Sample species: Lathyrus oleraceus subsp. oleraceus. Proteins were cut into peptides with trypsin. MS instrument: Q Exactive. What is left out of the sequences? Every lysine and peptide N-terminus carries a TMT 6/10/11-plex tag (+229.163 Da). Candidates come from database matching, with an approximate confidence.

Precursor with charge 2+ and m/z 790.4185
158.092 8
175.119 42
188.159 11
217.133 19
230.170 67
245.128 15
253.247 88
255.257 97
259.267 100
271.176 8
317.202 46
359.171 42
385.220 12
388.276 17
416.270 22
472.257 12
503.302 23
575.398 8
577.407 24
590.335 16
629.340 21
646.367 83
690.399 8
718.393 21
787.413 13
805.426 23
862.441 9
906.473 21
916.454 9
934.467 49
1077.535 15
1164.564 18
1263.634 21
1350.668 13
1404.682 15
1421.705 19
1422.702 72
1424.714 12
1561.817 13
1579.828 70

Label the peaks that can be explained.
175.12 = y1 | 646.37 = y5 | 862.44 = y7 | 1077.54 = y9 | 1164.56 = y10 | 1263.63 = y11 | 317.20 = b1 | 416.27 = b2 | 503.30 = b3 | 590.34 = b4 | 718.39 = b5 | 805.43 = b6 | 934.47 = b7 | 158.09 = y1-NH3 | 271.18 = y2-NH3 | 385.22 = y3-NH3 | 629.34 = y5-NH3 | 787.41 = b6-H2O | 916.45 = b7-H2O | 388.28 = a2 | 690.40 = a5 | 906.47 = a7 | 1579.83 = parent | 359.17 = int PFN | 472.26 = int PFNL | 230.17 = intact tag

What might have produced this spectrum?
  SVSSQSEPFNLR, probability 0.99

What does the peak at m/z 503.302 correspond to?
The peak at m/z 503.302 comes from b3, that is, the first 3 residues (SVS), charge 1+.

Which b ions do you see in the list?
b1, b2, b3, b4, b5, b6 and b7.

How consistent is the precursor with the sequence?
The m/z should be 790.4175 in theory, so the error is +1.2 ppm.

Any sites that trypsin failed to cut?
No missed cleavages.